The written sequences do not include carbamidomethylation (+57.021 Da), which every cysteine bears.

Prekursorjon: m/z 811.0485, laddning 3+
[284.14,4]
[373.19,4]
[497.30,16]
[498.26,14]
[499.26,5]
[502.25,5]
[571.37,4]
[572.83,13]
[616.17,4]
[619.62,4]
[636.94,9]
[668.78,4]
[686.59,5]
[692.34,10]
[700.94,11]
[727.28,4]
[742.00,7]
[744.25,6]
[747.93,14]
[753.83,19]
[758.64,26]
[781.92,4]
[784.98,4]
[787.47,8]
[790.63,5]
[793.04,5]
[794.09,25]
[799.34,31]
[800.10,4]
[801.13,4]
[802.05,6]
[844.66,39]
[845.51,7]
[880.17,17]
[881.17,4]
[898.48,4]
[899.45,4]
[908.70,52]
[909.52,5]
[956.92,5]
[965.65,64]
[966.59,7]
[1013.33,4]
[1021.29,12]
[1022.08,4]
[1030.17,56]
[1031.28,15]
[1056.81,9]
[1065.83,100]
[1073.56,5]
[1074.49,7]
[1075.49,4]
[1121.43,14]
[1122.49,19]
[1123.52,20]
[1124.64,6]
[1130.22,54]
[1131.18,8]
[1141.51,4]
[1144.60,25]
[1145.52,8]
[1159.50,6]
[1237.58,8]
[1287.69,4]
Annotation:
284.14  b3-H2O
373.19  b4
502.25  b5
571.37  y5
572.83  y10 2+
616.17  b6
636.94  y11 2+
700.94  y12 2+
727.28  b8-NH3
744.25  b8
753.83  y21 3+
758.64  y13 2+
794.09  y14 2+
844.66  y15 2+
880.17  y16 2+
898.48  b10-H2O
908.70  y17 2+
965.65  y18 2+
1021.29  y19-H2O 2+ or y19-NH3 2+
1030.17  y19 2+
1056.81  y20-H2O 2+ or y20-NH3 2+
1065.83  y20 2+
1121.43  y21-H2O 2+ or y21-NH3 2+
1130.22  y21 2+
1141.51  b12-H2O
1144.60  y10
1145.52  y10 13C
1159.50  b12
1287.69  b13
Putative peptide: ATEAENGATADQKPTEMDVDLPK [very high, 99%]
Modified residues: none | Theoretical neutral mass: 2430.1220 Da | Mass error: +0.7 ppm | Backbone bonds with an ion: 13 of 22 | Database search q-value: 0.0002 | Protein match: Heat shock 70 kDa protein 14 (KP509_02G028700, A0A8T2V7T7) | Species: Ceratopteris richardii | Measured neutral mass: 2430.124 Da

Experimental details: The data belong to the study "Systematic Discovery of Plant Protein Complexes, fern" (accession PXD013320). The sample is from Ceratopteris richardii. Sample conditions: run type: fraction series; material: frond extract; extract: native extract, size exclusion chromatography. Protease used: trypsin. The instrument was Orbitrap Fusion. Fragments were measured at unit resolution, so match them within 0.5 m/z.